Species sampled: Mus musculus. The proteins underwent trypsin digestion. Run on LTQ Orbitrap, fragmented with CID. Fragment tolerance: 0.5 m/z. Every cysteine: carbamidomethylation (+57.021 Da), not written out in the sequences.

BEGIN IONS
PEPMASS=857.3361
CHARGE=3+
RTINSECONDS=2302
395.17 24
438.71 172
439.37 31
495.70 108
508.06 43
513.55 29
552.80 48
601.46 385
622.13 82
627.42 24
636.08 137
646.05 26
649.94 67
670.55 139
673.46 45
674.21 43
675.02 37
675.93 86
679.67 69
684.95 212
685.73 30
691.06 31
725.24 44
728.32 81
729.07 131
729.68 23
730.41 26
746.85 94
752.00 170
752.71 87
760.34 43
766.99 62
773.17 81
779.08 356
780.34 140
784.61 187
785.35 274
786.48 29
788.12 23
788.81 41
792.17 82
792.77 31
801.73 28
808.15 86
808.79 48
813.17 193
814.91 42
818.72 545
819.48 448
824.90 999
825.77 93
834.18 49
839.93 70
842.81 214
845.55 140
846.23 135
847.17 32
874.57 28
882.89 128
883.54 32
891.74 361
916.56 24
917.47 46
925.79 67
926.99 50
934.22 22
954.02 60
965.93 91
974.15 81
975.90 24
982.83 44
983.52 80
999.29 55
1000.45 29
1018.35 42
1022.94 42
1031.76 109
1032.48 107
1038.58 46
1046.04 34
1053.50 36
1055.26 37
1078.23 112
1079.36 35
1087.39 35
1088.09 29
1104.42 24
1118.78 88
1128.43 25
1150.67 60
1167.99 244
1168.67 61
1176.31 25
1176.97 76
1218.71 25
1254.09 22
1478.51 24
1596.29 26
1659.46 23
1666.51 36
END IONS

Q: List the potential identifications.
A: SMCENS[Phospho]PQTSS[Phospho]PDLSSEELRR (prob. 0.95)

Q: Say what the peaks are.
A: prec-H3PO4 3+ (824.90) | y10 2+ (601.46) | y15 2+ or b15 2+ (891.74) | y13 2+ (779.08) | y11 2+ or b12-H3PO4 2+ (684.95) | y7 2+ (438.71) | y11-H3PO4 2+ or b11-H3PO4 2+ (636.08) | y17 2+ (1031.76) | y16-H2O 2+ (965.93) | b5 (622.13) | y12 2+ (728.32) | b17 2+ (999.29) | b4 (508.06)